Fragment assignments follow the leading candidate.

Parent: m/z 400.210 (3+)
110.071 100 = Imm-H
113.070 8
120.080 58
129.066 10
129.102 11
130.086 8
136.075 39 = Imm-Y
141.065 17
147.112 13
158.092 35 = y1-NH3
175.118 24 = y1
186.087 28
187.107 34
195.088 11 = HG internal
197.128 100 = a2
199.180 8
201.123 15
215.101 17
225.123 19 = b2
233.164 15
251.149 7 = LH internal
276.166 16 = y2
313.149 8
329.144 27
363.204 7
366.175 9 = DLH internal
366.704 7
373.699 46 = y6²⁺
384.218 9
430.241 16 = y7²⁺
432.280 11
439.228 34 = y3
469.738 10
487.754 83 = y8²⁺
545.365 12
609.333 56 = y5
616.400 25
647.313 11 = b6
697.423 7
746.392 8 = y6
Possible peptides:
1. (-18.01)-ELDLHGLYTR - moderate, 70%
2. none of these - very low, 30%

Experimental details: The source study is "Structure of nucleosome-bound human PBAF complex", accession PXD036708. Sample: Homo sapiens. Recorded for this sample: strain: Expi293F; material: purified recombinant PBAF complex bound to acetylated nucleosome; treatment: DSS cross-linking with ADP-BeF3. Digested with trypsin. Acquisition: HCD on Q Exactive.